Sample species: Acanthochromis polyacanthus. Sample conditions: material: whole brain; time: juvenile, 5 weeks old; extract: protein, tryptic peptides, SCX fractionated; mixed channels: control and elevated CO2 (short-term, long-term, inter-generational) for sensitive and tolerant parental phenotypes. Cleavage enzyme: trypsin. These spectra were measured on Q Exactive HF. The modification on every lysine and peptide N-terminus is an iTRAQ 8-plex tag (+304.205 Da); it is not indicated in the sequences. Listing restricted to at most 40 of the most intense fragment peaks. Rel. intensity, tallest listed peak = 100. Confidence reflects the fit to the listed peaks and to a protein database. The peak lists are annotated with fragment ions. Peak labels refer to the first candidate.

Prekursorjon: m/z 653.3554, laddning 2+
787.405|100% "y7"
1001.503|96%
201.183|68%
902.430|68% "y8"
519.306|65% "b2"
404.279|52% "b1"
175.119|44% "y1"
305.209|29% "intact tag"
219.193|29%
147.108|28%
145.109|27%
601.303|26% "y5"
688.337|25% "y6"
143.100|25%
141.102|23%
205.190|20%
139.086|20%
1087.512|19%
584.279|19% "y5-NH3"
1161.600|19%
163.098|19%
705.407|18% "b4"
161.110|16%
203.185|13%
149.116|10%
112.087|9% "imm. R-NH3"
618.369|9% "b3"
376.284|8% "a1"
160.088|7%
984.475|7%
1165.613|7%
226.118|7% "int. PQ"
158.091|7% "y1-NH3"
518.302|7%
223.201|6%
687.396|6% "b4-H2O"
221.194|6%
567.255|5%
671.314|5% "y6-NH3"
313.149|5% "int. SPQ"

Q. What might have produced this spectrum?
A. VDVSPQSNR [99%]